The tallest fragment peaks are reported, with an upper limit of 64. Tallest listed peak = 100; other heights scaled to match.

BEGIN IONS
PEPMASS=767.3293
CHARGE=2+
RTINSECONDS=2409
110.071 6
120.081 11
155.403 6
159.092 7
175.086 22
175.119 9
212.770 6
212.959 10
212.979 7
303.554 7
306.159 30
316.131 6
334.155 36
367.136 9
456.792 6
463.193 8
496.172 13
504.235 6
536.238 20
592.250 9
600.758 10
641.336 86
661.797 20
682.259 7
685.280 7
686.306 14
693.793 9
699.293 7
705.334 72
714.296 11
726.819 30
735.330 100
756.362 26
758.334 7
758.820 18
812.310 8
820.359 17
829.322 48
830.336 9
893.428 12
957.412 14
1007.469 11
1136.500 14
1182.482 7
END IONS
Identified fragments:
y1 +R	175.119
y6	705.334
y7 +D	820.359
y8 +H	957.412
y9²⁺ +N	536.238
y10²⁺ +E	600.758
y11²⁺ +W	693.793
b2 +FW	334.155
b3 +E	463.193
b5 +NH	714.296
b6 +D	829.322
y6-CH4SO	641.336
y7-CH4SO	756.362
y9-CH4SO	1007.469
y9-CH4SO²⁺	504.235
y10-CH4SO	1136.500
y10-H2O	1182.482
y10-NH3²⁺	592.250
y11-CH4SO²⁺	661.797
y11-NH3²⁺	685.280
b6-NH3	812.310
a2	306.159
a5	686.306
parent-CH4SO²⁺	735.330
parent-H2O²⁺	758.334
parent-NH3²⁺	758.820
int(NHD)	367.136
H immonium	110.071
F immonium	120.081
W immonium	159.092
Candidate: FWENHDPTQGM[Oxidation]R - 90% or FWENHDP[Oxidation]TQGMR - 10%
The doubt is over which residue is modified.
Molecular formula: C66H92N20O21S | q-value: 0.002 | Precursor neutral mass: 1532.644 Da | Order not shown by the fragments: P7-M11

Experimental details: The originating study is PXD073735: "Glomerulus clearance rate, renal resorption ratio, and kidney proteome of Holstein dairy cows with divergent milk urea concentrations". Sample origin: Bos taurus. Sample details: strain: German Holstein; material: kidney cortex and medulla; medium: total mixed ration, 15% crude protein. Protein digestion was performed with trypsin. What were the spectra measured on? Q Exactive HF.